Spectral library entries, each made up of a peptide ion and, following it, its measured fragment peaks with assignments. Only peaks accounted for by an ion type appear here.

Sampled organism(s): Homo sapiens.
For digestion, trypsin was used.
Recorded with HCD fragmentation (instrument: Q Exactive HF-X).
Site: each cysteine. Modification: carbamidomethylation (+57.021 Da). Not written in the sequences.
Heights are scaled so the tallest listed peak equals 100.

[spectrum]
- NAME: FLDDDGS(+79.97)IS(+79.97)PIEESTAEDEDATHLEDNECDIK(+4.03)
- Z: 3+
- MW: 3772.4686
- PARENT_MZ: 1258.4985
233.165/92 <a2>
261.160/42 <b2>
264.223/68 <y2>
491.216/26 <b4>
606.243/31 <b5>
732.282/46 <b7-H3PO4>
782.357/39 <y6>
845.371/39 <b8-H3PO4>
897.391/42 <y7>
904.390/27 <y15^2>
1004.430/31 <y17^2>
1026.422/48 <y8>
1098.467/58 <y19^2>
1139.528/50 <y9>
1162.990/31 <y20^2>
1218.999/26 <y21-NH3^2>
1227.518/80 <y21^2>
1276.579/41 <y10>
1332.567/89 <y23^2>
1367.091/41 <y24-H3PO4^2>
1367.591/100 <y24-H3PO4^2 isotope>
1377.620/30 <y11>
1416.090/26 <y24^2>
1448.669/35 <y12>
Match probability: 99%

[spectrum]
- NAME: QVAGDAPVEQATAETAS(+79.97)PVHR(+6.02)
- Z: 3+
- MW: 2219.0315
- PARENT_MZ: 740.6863
200.140/100 <a2>
210.124/14 <b2-H2O>
211.108/11 <b2-NH3>
228.135/36 <b2>
240.098/17 <internal-EQ-H2O>
244.093/78 <internal-AGD>
258.109/18 <internal-EQ>
282.145/38 <b3-NH3>
299.171/10 <b3>
315.131/20 <internal-AGDA>
318.199/28 <y2>
326.172/28 <internal-PVE>
453.210/25 <b5-H2O>
454.195/30 <b5-NH3>
514.321/81 <y4>
524.247/38 <b6-H2O>
542.260/19 <b6>
583.342/17 <y5-H3PO4>
654.380/33 <y6-H3PO4>
681.323/15 <y5>
692.860/21 <y13-H3PO4^2>
720.368/38 <b8-H2O>
738.383/15 <b8>
752.355/14 <y6>
755.427/51 <y7-H3PO4>
790.912/53 <y15-H3PO4^2>
826.424/20 <y16-H3PO4^2>
831.395/11 <y15-NH3^2>
839.897/25 <y15^2>
849.414/27 <b9-H2O>
853.404/30 <y7>
867.434/11 <b9>
875.422/9 <y16^2>
884.469/53 <y8-H3PO4>
947.981/15 <y19-H3PO4^2>
955.506/49 <y9-H3PO4>
964.442/16 <y8-H2O>
977.475/16 <b10-H2O>
982.451/17 <y8>
1048.503/9 <b11-H2O>
1049.510/10 <b11-H2O isotope>
1053.484/33 <y9>
1056.556/57 <y10-H3PO4>
1127.593/32 <y11-H3PO4>
1154.531/32 <y10>
1225.571/22 <y11>
1255.658/13 <y12-H3PO4>
1336.606/11 <y12-NH3>
1384.698/14 <y13-H3PO4>
Match probability: 99%

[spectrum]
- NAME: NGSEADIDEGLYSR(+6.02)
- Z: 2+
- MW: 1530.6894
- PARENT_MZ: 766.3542
217.082/8 <internal-SE>
241.094/29 <b3-H2O>
242.076/8 <b3-NH3>
259.105/15 <b3>
268.171/12 <y2>
288.120/6 <internal-SEA>
370.137/15 <b4-H2O>
431.236/20 <y3>
574.209/8 <b6>
601.343/34 <y5>
712.373/6 <y6-H2O>
730.386/48 <y6>
845.409/100 <y7>
958.496/55 <y8>
1073.522/77 <y9>
1144.560/81 <y10>
1255.599/10 <y11-H2O>
1273.605/40 <y11>
1360.640/12 <y12>
Match probability: 99%